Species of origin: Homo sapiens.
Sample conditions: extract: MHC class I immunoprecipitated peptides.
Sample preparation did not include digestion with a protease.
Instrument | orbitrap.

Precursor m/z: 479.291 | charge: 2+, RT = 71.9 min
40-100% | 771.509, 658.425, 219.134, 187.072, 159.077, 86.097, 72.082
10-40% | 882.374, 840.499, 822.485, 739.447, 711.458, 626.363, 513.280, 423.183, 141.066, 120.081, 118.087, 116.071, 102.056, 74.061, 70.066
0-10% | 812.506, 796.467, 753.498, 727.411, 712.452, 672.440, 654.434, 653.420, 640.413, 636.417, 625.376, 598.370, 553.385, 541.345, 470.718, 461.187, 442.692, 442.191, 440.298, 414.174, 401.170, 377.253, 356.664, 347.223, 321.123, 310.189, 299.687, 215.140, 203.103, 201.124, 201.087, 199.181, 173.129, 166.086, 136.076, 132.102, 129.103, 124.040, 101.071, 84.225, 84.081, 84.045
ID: GELGRILTV 99%
Molecular formula: C42H76N12O13
Calculated monoisotopic mass: 956.5655 Da
Intensity explained: 67%
Cleavages seen: 6 of 8
Protein: ATP-binding cassette sub-family A member 2 (ABCA2, Q9BZC7)
Position in protein: 244-252
Measured neutral mass: 956.567 Da
Order taken from the database: G1-E2, G4-R5
Annotation: immonium V (72.08), immonium T (74.06), immonium E-H2O (84.05), immonium L/I (86.10), immonium E (102.06), y1 (118.09), a2 (159.08), b2 (187.07), y2-H2O (201.12), internal LT (215.14), y2 (219.13), y7-H2O^2 (377.25), internal LGRI (440.30), b5 (513.28), a6 (598.37), b6 (626.36), y6-H2O (640.41), y6 (658.43), b7 (739.45), y7-H2O (753.50), y7 (771.51), a8 (812.51), b8-H2O (822.49), b8 (840.50)